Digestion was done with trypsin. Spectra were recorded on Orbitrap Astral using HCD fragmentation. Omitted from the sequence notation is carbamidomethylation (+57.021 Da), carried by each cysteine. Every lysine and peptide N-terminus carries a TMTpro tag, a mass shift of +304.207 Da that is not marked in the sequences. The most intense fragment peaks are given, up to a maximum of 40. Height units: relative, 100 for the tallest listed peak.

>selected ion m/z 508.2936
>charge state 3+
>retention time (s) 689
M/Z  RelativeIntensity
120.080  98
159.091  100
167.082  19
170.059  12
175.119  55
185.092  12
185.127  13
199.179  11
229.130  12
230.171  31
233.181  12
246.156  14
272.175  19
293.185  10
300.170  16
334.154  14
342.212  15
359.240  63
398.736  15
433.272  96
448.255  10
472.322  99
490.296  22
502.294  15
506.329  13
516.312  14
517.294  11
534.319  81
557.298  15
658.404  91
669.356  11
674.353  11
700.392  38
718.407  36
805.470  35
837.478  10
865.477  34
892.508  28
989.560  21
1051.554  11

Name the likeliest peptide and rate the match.
QTPSFWILAR [very high]

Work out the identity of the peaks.
120.080 imm F, 159.091 imm W, 167.082 int(PS-H2O), 175.119 y1, 185.092 int(PS), 185.127 int(LA), 229.130 y2-NH3, 246.156 y2, 272.175 int(WI-CO), 300.170 int(WI), 334.154 int(FW), 342.212 y3-NH3, 359.240 y3, 433.272 b1, 472.322 y4, 502.294 prec-H2O+++, 506.329 a2, 516.312 b2-H2O, 517.294 b2-NH3, 534.319 b2, 658.404 y5, 700.392 b4-H2O, 718.407 b4, 805.470 y6, 837.478 a5, 865.477 b5, 892.508 y7, 989.560 y8, 1051.554 b6

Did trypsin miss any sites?
Missed sites: 0.